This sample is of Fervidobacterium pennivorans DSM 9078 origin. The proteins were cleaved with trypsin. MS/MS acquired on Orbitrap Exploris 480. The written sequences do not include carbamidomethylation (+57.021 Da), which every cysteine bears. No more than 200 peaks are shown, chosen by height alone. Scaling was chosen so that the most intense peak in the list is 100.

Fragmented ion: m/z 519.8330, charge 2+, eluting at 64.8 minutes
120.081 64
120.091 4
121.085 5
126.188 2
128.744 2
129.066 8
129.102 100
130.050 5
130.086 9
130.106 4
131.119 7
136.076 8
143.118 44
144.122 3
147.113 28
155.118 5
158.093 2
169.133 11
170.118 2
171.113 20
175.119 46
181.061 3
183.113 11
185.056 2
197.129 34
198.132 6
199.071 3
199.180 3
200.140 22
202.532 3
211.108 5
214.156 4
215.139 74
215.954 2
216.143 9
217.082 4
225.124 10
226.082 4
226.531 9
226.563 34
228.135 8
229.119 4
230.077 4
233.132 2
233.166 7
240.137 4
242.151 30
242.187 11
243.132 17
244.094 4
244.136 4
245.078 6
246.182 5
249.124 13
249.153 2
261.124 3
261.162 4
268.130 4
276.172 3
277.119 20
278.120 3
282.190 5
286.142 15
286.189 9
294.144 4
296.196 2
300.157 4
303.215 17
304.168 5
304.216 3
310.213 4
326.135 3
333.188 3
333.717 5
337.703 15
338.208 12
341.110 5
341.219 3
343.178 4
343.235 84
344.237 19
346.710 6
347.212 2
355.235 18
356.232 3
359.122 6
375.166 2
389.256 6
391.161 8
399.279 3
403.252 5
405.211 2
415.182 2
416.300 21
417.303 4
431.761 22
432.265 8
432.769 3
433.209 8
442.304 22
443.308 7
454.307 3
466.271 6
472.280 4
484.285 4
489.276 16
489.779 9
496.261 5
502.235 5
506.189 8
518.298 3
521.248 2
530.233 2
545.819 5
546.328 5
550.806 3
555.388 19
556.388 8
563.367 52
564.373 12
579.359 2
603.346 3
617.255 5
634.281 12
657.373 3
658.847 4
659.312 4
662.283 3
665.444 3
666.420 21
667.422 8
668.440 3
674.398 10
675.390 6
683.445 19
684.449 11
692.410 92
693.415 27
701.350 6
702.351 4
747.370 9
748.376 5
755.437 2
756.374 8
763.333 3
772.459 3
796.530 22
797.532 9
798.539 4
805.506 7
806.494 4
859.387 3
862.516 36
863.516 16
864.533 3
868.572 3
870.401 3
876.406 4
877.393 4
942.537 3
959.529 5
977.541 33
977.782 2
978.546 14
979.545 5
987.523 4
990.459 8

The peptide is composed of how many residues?
9 residues long.

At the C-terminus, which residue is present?
K (lysine).

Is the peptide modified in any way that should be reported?
No, none to report.

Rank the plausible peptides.
EIIQIVPVK
Conf.: high, 99%

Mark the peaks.
- y1-H2O, 129.102
- y3, 343.235
- a2, 215.139
- y1, 147.113
- y7, 796.530
- y4, 442.304
- y6-NH3, 666.420
- y6, 683.445
- y3+i, 344.237
- y5, 555.388
- int(IIQ), 355.235
- b2, 243.132
- y6+i, 684.449
- b2-H2O, 225.124
- y1-NH3, 130.086
- y7+i, 797.532
- a2+i, 216.143
- y6-NH3+i, 667.422
- y5+i, 556.388
- y4+i, 443.308
- b4-H2O, 466.271
- y2, 246.182
- y6-NH3²⁺, 333.717
- y1-H2O+i, 130.106
- int(IVP), 310.213
- b2+i, 244.136
- y7+2i, 798.539
- int(IQIV), 454.307
- int(QIV), 341.219
- int(VPV), 296.196

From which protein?
C-terminal processing peptidase (Ferpe_1946, H9UEQ2), residues 182 to 190.

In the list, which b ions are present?
b2.

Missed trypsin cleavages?
Count: 0.